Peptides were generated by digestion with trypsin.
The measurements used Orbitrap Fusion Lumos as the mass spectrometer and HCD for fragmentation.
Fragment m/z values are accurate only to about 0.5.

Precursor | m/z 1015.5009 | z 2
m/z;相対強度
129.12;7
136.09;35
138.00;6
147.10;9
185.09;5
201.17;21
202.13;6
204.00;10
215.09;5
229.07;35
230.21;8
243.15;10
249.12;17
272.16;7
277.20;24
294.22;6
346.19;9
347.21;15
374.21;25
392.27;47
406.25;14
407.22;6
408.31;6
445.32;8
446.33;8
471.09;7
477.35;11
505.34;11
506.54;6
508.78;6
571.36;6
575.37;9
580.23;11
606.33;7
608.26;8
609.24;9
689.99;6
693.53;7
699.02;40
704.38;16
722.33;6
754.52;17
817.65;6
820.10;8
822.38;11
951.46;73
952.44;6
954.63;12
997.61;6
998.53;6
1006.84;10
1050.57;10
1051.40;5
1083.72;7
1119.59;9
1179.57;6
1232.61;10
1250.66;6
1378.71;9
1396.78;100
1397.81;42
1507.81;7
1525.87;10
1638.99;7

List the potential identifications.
{"EVYLEPSEEHIEEVSLK": 0.99}

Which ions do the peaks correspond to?
129.12,y1-H2O
136.09,Y immonium
147.10,y1
201.17,a2
229.07,b2
243.15,y2-NH3
347.21,y3
374.21,b3-H2O
392.27,b3
446.33,y4
477.35,a4
505.34,b4
575.37,y5
606.33,a5
689.99,y12-H2O++
699.02,y12++
704.38,y6
754.52,y13-H2O++
817.65,y7
820.10,y14++
951.46,y16++
954.63,y8
1006.84,precursor-H2O++
1083.72,y9
1378.71,y12-H2O
1396.78,y12
1397.81,y12 isotope
1507.81,y13-H2O
1525.87,y13
1638.99,y14

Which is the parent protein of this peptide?
Laminin subunit alpha-2 (Lama2, Q60675), residues 636 to 652.

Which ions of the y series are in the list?
y1, y3, y4, y5, y6, y7, y8, y9, y12, y13, y14 and y16.

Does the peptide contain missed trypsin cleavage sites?
None were missed.